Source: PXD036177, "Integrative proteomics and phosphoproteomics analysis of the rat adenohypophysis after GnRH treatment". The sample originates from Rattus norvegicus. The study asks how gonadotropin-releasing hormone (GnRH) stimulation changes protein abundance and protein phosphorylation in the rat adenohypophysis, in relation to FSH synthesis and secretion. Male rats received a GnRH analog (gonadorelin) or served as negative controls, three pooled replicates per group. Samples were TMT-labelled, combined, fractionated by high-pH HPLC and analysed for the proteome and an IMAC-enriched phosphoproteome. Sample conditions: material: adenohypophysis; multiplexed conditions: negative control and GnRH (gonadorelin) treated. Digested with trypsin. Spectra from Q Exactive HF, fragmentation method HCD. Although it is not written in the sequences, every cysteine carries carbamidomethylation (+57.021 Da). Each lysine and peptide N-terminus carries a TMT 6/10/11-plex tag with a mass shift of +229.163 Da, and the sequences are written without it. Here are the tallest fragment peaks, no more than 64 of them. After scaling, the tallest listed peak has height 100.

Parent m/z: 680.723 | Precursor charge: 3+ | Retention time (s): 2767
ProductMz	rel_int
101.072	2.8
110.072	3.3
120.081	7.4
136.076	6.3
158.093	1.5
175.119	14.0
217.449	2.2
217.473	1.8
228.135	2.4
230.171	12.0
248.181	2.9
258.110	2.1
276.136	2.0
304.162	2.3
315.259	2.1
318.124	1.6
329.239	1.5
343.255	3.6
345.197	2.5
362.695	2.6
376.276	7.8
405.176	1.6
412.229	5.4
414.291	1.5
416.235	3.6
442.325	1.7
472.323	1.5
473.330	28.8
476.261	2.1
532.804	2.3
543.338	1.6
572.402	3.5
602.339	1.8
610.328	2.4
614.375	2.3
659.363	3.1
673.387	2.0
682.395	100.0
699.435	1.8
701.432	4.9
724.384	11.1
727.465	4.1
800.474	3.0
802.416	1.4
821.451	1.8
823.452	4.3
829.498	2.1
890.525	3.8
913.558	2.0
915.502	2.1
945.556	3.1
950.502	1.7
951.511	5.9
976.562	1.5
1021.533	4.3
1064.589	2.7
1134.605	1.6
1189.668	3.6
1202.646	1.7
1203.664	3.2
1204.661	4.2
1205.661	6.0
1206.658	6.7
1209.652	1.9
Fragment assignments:
y2: 473.330
intact tag: 230.171
b5: 724.384
y1: 376.276
immonium F: 120.081
b7: 951.511
y4: 701.432
b6: 823.452
y3: 572.402
immonium Q: 101.072
b8: 1064.589
b1: 345.197
y5: 829.498
internal-FQE: 405.176
y6: 976.562
Peptide call: DPPANVQLFQEVPK (99%)
Mods: only the fixed ones | Bond coverage: 10 of 13 | Residues the ladder does not order: P2-N5
Probably co-isolated: ADSVVVLLCR/2 at m/z 680.90, with y1 175.119, b2 416.235, b4 602.339, b6 800.474, b7 913.558, y8 945.556